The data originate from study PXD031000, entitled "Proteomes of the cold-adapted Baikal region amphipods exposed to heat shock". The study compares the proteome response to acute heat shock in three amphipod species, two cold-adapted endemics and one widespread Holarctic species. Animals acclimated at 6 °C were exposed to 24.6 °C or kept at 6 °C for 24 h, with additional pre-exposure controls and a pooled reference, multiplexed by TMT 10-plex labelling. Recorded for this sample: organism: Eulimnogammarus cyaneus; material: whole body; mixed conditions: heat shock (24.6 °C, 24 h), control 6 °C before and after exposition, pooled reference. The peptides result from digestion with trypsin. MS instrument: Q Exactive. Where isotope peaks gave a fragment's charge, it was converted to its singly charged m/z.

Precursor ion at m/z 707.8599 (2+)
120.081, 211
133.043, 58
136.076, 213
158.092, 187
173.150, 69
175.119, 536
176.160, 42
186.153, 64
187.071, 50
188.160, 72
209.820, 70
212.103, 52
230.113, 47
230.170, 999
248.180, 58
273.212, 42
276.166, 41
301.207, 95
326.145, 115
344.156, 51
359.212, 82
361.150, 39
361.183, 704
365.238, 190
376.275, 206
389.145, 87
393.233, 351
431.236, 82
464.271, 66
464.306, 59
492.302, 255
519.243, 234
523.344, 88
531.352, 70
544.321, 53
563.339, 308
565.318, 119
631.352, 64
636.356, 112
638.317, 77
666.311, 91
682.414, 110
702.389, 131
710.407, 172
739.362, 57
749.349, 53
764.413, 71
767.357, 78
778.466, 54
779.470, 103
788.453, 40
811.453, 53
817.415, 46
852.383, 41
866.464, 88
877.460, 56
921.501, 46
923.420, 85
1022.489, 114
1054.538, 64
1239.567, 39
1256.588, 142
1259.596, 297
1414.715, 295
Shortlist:
1. (tmt)-YVAFTQDGER, probability 0.99
PTMs: a TMT 6/10/11-plex tag on the N-terminus
Theoretical neutral mass: 1413.7091 Da
Error: -2.7 ppm
Termini: one end was not made by the enzyme
Stretches of unproven order: Q6-D7, G8-E9
Ions assigned: 120.081 -> Imm-F | 136.076 -> Imm-Y | 158.092 -> y1-NH3 | 175.119 -> y1 | 187.071 -> internal GE | 212.103 -> internal TQ-H2O | 230.113 -> internal TQ | 230.170 -> tag ion | 344.156 -> y3-NH3 | 361.183 -> y3 | 365.238 -> a1 | 393.233 -> b1 | 464.306 -> a2 | 492.302 -> b2 | 563.339 -> b3 | 682.414 -> a4 | 710.407 -> b4 | 811.453 -> b5 | 852.383 -> y7 | 921.501 -> b6-H2O | 923.420 -> y8 | 1022.489 -> y9 | 1054.538 -> b7 | 1414.715 -> p